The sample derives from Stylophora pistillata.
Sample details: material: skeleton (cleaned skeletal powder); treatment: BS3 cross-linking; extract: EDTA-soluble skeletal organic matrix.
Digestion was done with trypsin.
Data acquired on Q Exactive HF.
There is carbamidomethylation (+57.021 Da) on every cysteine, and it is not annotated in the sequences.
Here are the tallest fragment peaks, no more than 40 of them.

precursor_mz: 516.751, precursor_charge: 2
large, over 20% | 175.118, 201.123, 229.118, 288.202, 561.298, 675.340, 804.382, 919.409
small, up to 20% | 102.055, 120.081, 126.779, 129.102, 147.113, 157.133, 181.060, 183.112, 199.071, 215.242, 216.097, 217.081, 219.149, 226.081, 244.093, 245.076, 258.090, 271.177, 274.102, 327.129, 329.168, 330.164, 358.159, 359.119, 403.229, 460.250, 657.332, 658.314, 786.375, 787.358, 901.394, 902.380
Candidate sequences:
  IN[Deamidated]ENTGDLR | 99%
PTMs: deamidation on N2
Elemental formula: C41H69N13O18
Bonds covered: 8 of 8
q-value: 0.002
Protein match: Protocadherin Fat 4 (FAT4, A0A2B4T2G2)
Measured neutral mass: 1031.487 Da
Order not shown by the fragments: none
Peak assignments: 102.055 is Imm-E, 175.118 is y(1), 201.123 is a(2), 216.097 is int NT, 217.081 is int N[Deamidated]E-CO, 226.081 is int EN-H2O, 229.118 is b(2), 244.093 is int EN, 245.076 is int N[Deamidated]E, 271.177 is y(2)-NH3, 274.102 is int TGD, 288.202 is y(2), 329.168 is y(6)-H2O 2+, 330.164 is a(3), 358.159 is b(3), 359.119 is int N[Deamidated]EN, 403.229 is y(3), 460.250 is y(4), 561.298 is y(5), 657.332 is y(6)-H2O, 658.314 is y(6)-NH3, 675.340 is y(6), 786.375 is y(7)-H2O, 787.358 is y(7)-NH3, 804.382 is y(7), 901.394 is y(8)-H2O, 902.380 is y(8)-NH3, 919.409 is y(8)